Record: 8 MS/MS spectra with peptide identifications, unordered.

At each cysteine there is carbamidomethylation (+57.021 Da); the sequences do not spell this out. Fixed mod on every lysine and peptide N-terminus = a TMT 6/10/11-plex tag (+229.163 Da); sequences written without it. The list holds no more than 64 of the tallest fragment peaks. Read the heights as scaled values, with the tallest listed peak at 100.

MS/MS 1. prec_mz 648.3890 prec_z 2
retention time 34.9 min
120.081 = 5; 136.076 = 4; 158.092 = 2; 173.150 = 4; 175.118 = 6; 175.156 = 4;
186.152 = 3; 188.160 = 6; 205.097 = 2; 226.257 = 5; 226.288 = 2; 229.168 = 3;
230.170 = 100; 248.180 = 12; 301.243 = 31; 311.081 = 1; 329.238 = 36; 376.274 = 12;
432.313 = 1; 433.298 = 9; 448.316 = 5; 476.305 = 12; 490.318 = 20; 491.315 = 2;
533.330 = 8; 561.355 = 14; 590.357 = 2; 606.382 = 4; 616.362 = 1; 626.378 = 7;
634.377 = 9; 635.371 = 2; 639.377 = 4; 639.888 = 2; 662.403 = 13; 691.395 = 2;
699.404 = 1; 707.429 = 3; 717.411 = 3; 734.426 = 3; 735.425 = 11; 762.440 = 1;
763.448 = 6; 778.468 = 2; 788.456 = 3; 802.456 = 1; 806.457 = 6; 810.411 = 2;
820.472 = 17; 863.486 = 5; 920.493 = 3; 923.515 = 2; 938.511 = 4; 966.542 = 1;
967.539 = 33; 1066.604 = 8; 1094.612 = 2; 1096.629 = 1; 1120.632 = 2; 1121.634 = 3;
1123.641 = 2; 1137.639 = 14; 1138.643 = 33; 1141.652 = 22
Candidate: VFGTTAGGK
Confidence: 99%
Alternative assignments: n/a
Modifications: only the fixed ones; Precursor mass error: -1.3 ppm; Taxon: Homo sapiens
Marked peaks: 230.170 tag ion, 329.238 b1, 967.539 y8, 301.243 a1, 490.318 y3, 820.472 y7, 561.355 y4, 662.403 y5, 376.274 y1, 476.305 b2, 735.425 b5, 634.377 b4, 433.298 y2, 533.330 b3, 806.457 b6, 763.448 y6, 120.081 imm. F, 863.486 b7, 448.316 a2, 606.382 a4, 639.377 p-H2O²⁺, 707.429 a5, 920.493 b8, 717.411 b5-H2O, 788.456 b6-H2O, 778.468 a6, 205.097 internal-FG, 616.362 b4-H2O, 802.456 y7-H2O

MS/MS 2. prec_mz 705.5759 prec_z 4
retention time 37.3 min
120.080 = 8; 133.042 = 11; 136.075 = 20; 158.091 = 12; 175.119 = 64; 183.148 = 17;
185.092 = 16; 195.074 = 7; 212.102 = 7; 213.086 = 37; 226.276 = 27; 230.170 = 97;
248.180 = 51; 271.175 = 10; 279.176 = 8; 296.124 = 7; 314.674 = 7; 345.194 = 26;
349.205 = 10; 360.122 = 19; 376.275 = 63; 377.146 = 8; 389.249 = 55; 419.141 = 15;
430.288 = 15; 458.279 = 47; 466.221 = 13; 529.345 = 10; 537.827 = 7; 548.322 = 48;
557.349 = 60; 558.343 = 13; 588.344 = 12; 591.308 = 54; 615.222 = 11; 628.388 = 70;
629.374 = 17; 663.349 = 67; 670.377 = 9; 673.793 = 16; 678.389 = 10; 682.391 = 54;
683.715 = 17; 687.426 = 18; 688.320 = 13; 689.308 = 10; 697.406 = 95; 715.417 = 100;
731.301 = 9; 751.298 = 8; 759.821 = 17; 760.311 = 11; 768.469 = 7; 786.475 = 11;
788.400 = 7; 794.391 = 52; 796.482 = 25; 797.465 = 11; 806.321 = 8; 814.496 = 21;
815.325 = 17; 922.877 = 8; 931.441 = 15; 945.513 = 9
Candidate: DLVASVPDM[Oxidation]QGDGEDNHMDGDK
Confidence: 99%
Alternative assignments: n/a
Modifications: oxidation on M9; Precursor mass error: -1.6 ppm; Taxon: Homo sapiens
Marked peaks: 715.417 b5, 230.170 tag ion, 697.406 b5-H2O, 628.388 b4, 663.349 y4, 376.275 y1, 557.349 b3, 794.391 y5, 548.322 y3, 458.279 b2, 213.086 internal-PD, 345.194 b1, 796.482 b6-H2O, 360.122 internal-PDM[Oxidation], 687.426 a5, 759.821 y12²⁺, 815.325 y13-NH3²⁺, 185.092 internal-PD-CO, 673.793 y10²⁺, 931.441 y6, 430.288 a2, 466.221 y6²⁺, 731.301 y11²⁺, 751.298 y12-NH3²⁺

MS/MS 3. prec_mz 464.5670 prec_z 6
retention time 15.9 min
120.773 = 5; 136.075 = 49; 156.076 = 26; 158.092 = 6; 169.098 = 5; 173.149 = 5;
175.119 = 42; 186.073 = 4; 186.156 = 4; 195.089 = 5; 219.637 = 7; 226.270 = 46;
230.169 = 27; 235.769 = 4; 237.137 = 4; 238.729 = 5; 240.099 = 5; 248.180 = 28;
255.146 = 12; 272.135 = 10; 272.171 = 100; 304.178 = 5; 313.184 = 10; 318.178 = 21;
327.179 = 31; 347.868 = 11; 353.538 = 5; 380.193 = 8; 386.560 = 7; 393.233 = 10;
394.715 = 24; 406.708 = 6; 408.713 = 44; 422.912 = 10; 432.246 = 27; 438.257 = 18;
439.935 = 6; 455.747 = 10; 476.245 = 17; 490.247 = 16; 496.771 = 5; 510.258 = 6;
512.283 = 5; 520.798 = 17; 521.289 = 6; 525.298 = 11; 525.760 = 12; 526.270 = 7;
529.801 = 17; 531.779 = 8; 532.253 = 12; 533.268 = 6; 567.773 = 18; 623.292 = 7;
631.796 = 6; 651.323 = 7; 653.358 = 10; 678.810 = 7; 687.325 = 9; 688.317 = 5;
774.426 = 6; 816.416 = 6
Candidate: AHSQYYAAQQAGTRPHAGDRDPR
Confidence: 90%
Alternative assignments: n/a
Modifications: only the fixed ones; Precursor mass error: -2.3 ppm; Taxon: Homo sapiens
Marked peaks: 272.171 y2, 136.075 imm. Y, 408.713 b5²⁺, 175.119 y1, 327.179 b4²⁺, 230.169 tag ion, 318.178 b4-H2O²⁺, 490.247 b6²⁺, 255.146 y2-NH3, 525.760 b7²⁺, 525.298 b3, 653.358 b4, 272.135 internal-DR, 219.637 b2²⁺, 526.270 y4-NH3, 158.092 y1-NH3, 816.416 b5

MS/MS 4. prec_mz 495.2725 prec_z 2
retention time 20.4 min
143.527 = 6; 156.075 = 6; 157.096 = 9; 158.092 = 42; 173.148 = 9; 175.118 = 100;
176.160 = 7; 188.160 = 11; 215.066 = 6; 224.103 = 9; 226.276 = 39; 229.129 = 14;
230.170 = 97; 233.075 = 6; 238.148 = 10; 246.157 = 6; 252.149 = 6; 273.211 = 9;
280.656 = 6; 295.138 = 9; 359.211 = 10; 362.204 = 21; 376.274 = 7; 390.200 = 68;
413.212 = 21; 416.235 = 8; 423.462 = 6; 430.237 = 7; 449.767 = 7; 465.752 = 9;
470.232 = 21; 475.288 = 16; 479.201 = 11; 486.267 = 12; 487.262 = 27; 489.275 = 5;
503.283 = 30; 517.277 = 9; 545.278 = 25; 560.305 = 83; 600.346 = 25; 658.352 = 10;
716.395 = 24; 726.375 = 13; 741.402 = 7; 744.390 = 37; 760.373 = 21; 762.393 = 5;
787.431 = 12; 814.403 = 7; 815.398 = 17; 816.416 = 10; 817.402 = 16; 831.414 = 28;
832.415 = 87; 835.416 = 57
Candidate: CLGPSAR
Confidence: 90%
Alternative assignments: n/a
Modifications: only the fixed ones; Precursor mass error: -2.3 ppm; Taxon: Homo sapiens
Marked peaks: 175.118 y1, 230.170 tag ion, 560.305 b3, 390.200 b1, 158.092 y1-NH3, 744.390 b5, 503.283 b2, 487.262 y5, 600.346 y6, 716.395 a5, 362.204 a1, 413.212 y4-NH3, 470.232 y5-NH3, 475.288 a2, 229.129 y2-NH3, 726.375 b5-H2O, 486.267 p-H2O²⁺, 430.237 y4, 246.157 y2

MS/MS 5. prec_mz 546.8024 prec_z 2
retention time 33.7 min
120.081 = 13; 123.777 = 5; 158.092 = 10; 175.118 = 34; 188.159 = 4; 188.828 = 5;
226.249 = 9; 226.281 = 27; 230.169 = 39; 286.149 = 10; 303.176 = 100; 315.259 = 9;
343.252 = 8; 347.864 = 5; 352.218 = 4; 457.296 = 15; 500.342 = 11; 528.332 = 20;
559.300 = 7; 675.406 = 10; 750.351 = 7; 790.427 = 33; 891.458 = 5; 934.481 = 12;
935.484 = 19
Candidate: LNAFDQR
Confidence: 99%
Alternative assignments: n/a
Modifications: only the fixed ones; Precursor mass error: -2.2 ppm; Taxon: Homo sapiens
Marked peaks: 303.176 y2, 230.169 tag ion, 175.118 y1, 790.427 b5, 528.332 b3, 457.296 b2, 120.081 imm. F, 500.342 a3, 675.406 b4, 286.149 y2-NH3, 158.092 y1-NH3, 315.259 a1, 343.252 b1, 750.351 y6

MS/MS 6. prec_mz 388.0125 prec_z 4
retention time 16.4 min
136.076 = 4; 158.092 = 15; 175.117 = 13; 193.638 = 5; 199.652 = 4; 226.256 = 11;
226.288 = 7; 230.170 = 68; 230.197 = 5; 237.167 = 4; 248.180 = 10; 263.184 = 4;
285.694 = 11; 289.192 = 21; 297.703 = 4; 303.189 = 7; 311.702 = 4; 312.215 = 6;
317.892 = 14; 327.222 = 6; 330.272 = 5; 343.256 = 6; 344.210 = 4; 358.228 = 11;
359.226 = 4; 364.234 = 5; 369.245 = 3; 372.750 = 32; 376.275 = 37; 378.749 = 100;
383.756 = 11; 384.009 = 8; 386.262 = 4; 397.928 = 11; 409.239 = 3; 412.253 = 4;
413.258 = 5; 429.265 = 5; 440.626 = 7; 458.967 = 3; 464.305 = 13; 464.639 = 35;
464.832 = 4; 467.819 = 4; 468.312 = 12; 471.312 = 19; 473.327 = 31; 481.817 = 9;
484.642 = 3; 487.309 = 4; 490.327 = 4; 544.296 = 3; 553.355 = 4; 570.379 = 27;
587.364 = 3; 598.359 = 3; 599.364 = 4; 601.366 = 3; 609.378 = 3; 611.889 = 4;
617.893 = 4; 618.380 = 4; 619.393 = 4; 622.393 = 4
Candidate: RVHKPPK
Confidence: 98%
Alternative assignments: n/a
Modifications: only the fixed ones; Precursor mass error: -1.5 ppm; Taxon: Homo sapiens
Marked peaks: 230.170 tag ion, 376.275 y1, 473.327 y2, 570.379 y3, 468.312 b2-NH3, 285.694 y3²⁺, 383.756 p-NH3⁴⁺, 481.817 b4-NH3²⁺, 384.009 p-NH3⁴⁺ M+1, 303.189 b3-NH3²⁺, 327.222 b4³⁺, 193.638 b1²⁺, 622.393 b3, 311.702 b3²⁺, 553.355 y3-NH3, 237.167 y2²⁺, 490.327 b4²⁺

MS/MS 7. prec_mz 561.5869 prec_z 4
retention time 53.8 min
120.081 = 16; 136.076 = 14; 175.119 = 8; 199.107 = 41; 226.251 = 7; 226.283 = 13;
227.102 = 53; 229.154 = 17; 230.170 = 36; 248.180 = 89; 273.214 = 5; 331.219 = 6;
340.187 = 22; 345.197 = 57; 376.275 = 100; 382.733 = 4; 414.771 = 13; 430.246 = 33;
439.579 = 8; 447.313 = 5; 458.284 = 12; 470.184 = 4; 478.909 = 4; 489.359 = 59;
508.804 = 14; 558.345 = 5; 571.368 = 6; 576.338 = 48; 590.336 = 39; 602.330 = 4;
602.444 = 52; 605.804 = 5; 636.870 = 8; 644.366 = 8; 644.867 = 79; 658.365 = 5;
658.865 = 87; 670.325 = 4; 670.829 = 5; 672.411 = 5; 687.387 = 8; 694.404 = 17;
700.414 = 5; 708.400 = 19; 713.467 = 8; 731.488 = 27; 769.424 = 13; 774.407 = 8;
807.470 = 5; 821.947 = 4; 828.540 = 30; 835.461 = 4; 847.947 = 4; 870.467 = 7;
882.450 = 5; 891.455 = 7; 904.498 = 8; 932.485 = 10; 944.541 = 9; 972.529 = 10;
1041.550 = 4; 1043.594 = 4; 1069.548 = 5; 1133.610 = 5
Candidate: KPLLEM[Oxidation]NDPELLK
Confidence: 90%
Alternative assignments: n/a
Modifications: oxidation on M6; Precursor mass error: -1.4 ppm; Taxon: Homo sapiens
Marked peaks: 376.275 y1, 489.359 y2, 602.444 y3, 230.170 tag ion, 828.540 y5, 731.488 y4, 340.187 internal-PEL, 708.400 b8²⁺, 414.771 y5²⁺, 447.313 b4-NH3²⁺

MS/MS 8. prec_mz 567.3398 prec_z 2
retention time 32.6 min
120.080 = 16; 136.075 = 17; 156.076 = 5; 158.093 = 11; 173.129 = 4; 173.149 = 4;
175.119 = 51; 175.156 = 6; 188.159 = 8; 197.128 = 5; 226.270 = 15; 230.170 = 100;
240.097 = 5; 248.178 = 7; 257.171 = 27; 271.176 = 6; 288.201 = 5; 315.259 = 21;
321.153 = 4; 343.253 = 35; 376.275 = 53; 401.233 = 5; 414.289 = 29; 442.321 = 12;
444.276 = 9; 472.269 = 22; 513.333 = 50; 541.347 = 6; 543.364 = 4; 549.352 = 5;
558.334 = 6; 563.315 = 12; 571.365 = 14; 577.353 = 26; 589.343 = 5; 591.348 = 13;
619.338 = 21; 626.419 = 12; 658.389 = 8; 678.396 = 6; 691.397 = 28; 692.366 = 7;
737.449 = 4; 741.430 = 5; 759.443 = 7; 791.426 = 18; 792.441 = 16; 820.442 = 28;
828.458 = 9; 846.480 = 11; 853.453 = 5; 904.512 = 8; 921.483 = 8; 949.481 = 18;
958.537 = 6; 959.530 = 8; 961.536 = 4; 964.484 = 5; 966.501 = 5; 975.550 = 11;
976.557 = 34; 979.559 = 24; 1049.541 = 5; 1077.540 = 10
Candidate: LVESTSLR
Confidence: 99%
Alternative assignments: n/a
Modifications: only the fixed ones; Precursor mass error: -0.4 ppm; Taxon: Homo sapiens
Marked peaks: 230.170 tag ion, 175.119 y1, 343.253 b1, 315.259 a1, 791.426 y7, 571.365 b3, 563.315 y5, 442.321 b2, 846.480 b6, 158.093 y1-NH3, 828.458 b6-H2O, 658.389 b4, 759.443 b5, 271.176 y2-NH3, 558.334 p-H2O²⁺, 288.201 y2, 741.430 b5-H2O, 543.364 a3

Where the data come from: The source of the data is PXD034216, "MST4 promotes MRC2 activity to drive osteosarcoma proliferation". Derived from Homo sapiens. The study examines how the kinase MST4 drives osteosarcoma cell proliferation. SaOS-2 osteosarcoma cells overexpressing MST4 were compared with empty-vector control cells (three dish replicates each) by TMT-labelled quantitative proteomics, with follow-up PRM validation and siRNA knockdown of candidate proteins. Conditions of this sample: strain: SaOS-2; material: osteosarcoma cells; tmt mix: MST4 overexpression and empty vector control, three replicates each. The proteins were cleaved with trypsin. Fragmentation by HCD; spectra measured on Orbitrap Fusion.